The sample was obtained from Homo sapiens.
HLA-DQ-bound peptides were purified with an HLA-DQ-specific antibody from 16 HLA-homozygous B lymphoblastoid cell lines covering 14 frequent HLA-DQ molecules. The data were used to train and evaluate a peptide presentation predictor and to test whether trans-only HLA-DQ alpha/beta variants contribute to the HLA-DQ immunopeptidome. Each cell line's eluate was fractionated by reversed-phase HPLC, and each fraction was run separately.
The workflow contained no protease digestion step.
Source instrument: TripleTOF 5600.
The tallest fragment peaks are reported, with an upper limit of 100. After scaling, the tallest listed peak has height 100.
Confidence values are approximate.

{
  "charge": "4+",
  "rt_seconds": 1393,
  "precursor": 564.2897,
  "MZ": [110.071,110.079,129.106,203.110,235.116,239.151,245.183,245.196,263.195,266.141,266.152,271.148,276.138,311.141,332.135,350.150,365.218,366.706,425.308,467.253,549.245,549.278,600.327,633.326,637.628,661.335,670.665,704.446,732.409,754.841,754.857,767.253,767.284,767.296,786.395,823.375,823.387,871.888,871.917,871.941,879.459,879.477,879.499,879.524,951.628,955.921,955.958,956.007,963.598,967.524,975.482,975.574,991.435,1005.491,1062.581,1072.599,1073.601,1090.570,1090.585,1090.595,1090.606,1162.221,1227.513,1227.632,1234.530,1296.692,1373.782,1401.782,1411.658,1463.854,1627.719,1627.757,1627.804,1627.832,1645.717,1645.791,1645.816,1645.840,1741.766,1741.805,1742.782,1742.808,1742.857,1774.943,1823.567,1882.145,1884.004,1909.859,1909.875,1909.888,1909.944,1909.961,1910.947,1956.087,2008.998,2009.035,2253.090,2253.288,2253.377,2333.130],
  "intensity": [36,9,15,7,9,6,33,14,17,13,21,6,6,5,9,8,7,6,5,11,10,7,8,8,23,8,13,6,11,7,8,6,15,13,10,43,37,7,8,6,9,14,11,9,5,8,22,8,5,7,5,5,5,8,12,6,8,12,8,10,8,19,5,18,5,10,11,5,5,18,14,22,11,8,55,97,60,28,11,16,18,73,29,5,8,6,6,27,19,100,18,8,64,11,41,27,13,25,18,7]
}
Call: HPDRIIFPNHACEDPPAVLL
Confidence: 99%
Runners-up: nothing close
Mods: none | Backbone bonds with an ion: 10 of 19 | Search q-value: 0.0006 | Source protein: Low-density lipoprotein receptor-related protein 10 (LRP10, Q7Z4F1) | Taxon: Homo sapiens
Ions assigned: 110.071 imm H, 235.116 b2, 245.183 y2, 266.152 internal-PPA, 332.135 b3-H2O, 350.150 b3, 365.218 internal-PPAV, 366.706 b6(2+), 549.245 b14(3+), 637.628 b17(3+), 670.665 b18(3+), 732.409 b6, 823.375 b14(2+), 871.917 b15(2+), 879.477 b7, 955.958 b17(2+), 1005.491 b18(2+), 1062.581 a9, 1072.599 b9-H2O, 1090.585 b9, 1227.632 b10, 1627.757 b14-H2O, 1645.717 b14, 1742.808 b15, 1910.947 b17